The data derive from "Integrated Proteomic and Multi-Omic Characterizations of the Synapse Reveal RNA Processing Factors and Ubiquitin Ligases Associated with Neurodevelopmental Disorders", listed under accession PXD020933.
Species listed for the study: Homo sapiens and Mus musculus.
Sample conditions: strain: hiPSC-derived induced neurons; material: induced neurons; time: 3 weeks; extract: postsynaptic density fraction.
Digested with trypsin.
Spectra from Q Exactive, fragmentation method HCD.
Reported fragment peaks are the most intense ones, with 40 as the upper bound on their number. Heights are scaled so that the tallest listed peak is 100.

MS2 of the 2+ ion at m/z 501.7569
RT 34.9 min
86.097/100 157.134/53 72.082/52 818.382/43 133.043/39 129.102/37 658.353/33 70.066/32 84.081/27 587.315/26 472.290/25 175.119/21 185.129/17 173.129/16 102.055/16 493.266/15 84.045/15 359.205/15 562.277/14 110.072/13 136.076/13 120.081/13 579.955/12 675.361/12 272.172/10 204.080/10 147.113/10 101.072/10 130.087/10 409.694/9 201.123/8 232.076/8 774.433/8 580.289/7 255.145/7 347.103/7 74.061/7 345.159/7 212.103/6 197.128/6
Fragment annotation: 175.119 = y1 +R, 272.172 = y2 +P, 359.205 = y3 +S, 472.290 = y4 +L, 587.315 = y5 +D, 658.353 = y6 +A, 818.382 = y7 +C(cam), 409.694 = y7^2+, 185.129 = b2 +AL, 345.159 = b3 +C(cam), 255.145 = y2-NH3, 157.134 = a2, 173.129 = internal-LS-CO, 201.123 = internal-LS, 204.080 = internal-C(cam)A-CO, 232.076 = internal-C(cam)A, 347.103 = internal-C(cam)AD, 70.066 = imm(P), 86.097 = imm(L/I), 133.043 = imm(C(cam))
Peptide: ALC(cam)ADLSPR, 0.99
Molecular formula: C41H71N13O14S; Monoisotopic mass: 1001.4964 Da; Precursor error: +2.8 ppm; Cleavages seen: 7 of 8; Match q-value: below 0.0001; Measured neutral mass: 1001.499 Da; Order not fixed by the main ion series: A1-L2